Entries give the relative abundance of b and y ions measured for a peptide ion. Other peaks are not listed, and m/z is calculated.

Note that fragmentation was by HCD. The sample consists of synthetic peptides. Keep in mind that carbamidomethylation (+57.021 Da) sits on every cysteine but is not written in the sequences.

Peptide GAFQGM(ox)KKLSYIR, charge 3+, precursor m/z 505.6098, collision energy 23
129.066 0.21 <b2>
175.119 0.07 <y1>
276.134 0.34 <b3>
288.203 0.03 <y2>
326.195 0.05 <y5++>
390.242 0.08 <y6++>
404.193 0.06 <b4>
432.723 0.15 <b8++>
454.290 0.06 <y7++>
489.266 0.31 <b9++>
527.807 0.06 <y8++>
532.781 0.05 <b10++>
538.298 0.42 <y4>
556.318 1.00 <y9++>
614.313 0.01 <b11++>
620.348 0.71 <y10++>
651.382 0.22 <y5>
670.855 0.04 <b12++>
693.882 0.87 <y11++>
729.400 0.02 <y12++>
779.477 0.02 <y6>
864.440 0.03 <b8>

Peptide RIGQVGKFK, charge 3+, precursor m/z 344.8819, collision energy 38
147.113 0.55 <y1>
270.192 0.51 <b2>
294.181 0.69 <y2>
327.214 1.00 <b3>
422.276 0.06 <y3>
455.272 0.66 <b4>
479.298 0.26 <y4>

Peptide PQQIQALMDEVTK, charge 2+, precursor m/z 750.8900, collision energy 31
147.113 0.14 <y1>
226.119 1.00 <b2>
248.160 0.28 <y2>
347.229 0.11 <y3>
354.177 0.96 <b3>
467.261 0.28 <b4>
476.271 0.20 <y4>
591.298 0.17 <y5>
595.320 0.13 <b5>
666.357 0.12 <b6>
702.364 0.03 <y12++>
722.339 0.25 <y6>
779.441 0.11 <b7>
835.423 0.29 <y7>
906.460 0.42 <y8>
910.482 0.02 <b8>
1025.508 0.07 <b9>
1034.519 0.48 <y9>
1147.603 0.38 <y10>
1154.551 0.03 <b10>
1275.661 0.40 <y11>

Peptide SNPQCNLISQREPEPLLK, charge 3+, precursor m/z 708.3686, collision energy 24
147.113 0.05 <y1>
202.082 0.23 <b2>
260.197 0.03 <y2>
299.135 0.03 <b3>
427.194 0.02 <b4>
470.334 0.03 <y4>
598.835 0.12 <y10++>
655.377 0.11 <y11++>
768.941 0.08 <y13++>
848.956 0.34 <y14++>
912.985 0.13 <y15++>
961.512 1.00 <y16++>

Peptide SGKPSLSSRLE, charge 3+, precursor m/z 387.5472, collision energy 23
145.061 0.03 <b2>
148.060 0.04 <y1>
229.124 0.02 <b5++>
252.642 0.01 <y4++>
261.145 0.02 <y2>
273.156 0.03 <b3>
285.666 0.02 <b6++>
296.158 0.11 <y5++>
329.182 0.04 <b7++>
352.701 0.01 <y6++>
370.208 0.02 <b4>
417.246 0.06 <y3>
444.743 0.09 <y8++>
450.749 0.02 <b9++>
457.241 0.35 <b5>
504.278 0.55 <y4>
507.291 0.01 <b10++>
508.790 0.05 <y9++>
537.301 0.09 <y10++>
570.325 0.20 <b6>
591.310 1.00 <y5>
657.357 0.01 <b7>
704.394 0.03 <y6>
791.426 0.01 <y7>
888.479 0.06 <y8>